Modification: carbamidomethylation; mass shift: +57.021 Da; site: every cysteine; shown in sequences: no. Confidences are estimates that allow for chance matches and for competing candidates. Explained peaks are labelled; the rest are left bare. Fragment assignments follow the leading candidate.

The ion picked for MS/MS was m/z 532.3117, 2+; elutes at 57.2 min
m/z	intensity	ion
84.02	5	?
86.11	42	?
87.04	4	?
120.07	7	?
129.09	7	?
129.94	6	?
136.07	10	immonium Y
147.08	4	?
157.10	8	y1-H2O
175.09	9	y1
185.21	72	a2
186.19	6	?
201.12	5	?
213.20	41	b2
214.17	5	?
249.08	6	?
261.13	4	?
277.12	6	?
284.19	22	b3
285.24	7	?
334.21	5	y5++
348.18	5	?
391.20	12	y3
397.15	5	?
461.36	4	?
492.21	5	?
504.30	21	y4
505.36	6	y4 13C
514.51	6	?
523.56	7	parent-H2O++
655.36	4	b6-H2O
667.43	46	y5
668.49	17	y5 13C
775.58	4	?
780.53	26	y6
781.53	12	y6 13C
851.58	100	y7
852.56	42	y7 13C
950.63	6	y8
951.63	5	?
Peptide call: LVALYLSER
Assignment confidence: 99%
Molecular formula: C49H82N12O14
Monoisotopic mass: 1062.6073 Da
Intensity explained: 76%
Protein match: Uncharacterized protein (TGME49_246720, A0A125YIW9)
Protein positions: 320-328
Taxon: Toxoplasma gondii
Precursor neutral mass: 1062.609 Da

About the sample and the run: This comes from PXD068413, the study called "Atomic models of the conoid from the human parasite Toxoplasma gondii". In terms of species, the sample is from Toxoplasma gondii. Cleavage enzyme: trypsin. Acquisition instrument: Orbitrap Eclipse. Expect fragment mass errors of up to 0.5 m/z.